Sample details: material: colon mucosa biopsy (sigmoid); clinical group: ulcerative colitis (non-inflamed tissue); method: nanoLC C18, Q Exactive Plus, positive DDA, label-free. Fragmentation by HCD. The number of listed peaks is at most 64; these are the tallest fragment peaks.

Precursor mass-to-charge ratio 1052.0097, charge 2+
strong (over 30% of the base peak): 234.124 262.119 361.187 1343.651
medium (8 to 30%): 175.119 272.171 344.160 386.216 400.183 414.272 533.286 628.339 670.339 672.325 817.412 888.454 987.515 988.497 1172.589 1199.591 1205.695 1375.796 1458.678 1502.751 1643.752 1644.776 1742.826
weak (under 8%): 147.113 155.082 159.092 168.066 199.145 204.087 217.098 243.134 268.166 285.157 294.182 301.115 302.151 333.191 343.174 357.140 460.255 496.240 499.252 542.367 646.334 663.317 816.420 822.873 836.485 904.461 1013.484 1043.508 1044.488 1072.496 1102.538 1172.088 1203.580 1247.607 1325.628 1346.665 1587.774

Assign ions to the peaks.
175.12 is y1, 272.17 is y2, 386.22 is y3, 533.29 is y4, 670.34 is y5, 817.41 is y6, 888.45 is y7, 987.52 is y8, 1102.54 is y9, 1343.65 is y12, 672.33 is y12++, 1458.68 is y13, 1643.75 is y15, 1742.83 is y16, 262.12 is b2, 361.19 is b3, 460.26 is b4, 1325.63 is y12-H2O, 663.32 is y12-H2O++, 343.17 is b3-H2O, 344.16 is b3-NH3, 234.12 is a2, 333.19 is a3, 155.08 is int(PG), 199.15 is int(VV), 285.16 is int(VGQ), 301.12 is int(GQD), 357.14 is int(DPGS), 400.18 is int(VGQD)

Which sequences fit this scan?
  NFVVGQDPGSDVAFHFNPR - 0.99

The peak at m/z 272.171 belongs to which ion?
What appears at m/z 272.171 is y2, namely the last 2 residues (PR), charge 1+.

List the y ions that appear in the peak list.
y1, y2, y3, y4, y5, y6, y7, y8, y9, y12, y13, y15 and y16.